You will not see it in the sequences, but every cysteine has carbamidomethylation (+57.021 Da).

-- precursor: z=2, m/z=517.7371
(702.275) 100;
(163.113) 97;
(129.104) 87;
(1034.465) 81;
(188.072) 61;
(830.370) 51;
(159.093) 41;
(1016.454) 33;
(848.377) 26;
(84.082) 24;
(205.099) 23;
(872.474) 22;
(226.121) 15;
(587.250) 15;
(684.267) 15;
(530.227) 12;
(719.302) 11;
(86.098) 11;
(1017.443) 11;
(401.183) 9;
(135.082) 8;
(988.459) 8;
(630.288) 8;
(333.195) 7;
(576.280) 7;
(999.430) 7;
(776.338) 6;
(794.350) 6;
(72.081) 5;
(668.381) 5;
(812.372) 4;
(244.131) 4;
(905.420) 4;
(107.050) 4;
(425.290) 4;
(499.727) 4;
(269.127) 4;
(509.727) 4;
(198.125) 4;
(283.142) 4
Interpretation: ERDEGDKW [0.99]
Theoretical neutral mass: 1033.4465 Da | Mass error: +12.7 ppm | Matched intensity: 46% | Bond coverage: 6 of 7 | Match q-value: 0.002 | Protein: Glutathione S-transferase class-mu 26 kDa isozyme (P08515) | Measured neutral mass: 1033.460 Da
Fragment matches: imm(K-17) (84.082), imm(W) (159.093), y1 (205.099), b2-17 (269.127), y2 (333.195), b3 (401.183), b4 (530.227), b5 (587.250), b6-18 (684.267), b6 (702.275), b7-18 (812.372), b7 (830.370), y7 (905.420), precursor (1034.465)

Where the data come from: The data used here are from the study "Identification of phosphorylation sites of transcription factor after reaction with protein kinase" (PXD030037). The sample comes from Malus domestica. In vitro kinase reaction products separated by 10% SDS-PAGE and stained with Coomassie; in-gel chymotrypsin digestion; nanoflow UPLC on an in-house C18 column (6-95% acetonitrile); Q Exactive top-20 data-dependent acquisition. Sample conditions: extract: in-gel chymotrypsin digest. Digestion was done with chymotrypsin. Instrument used: Q Exactive.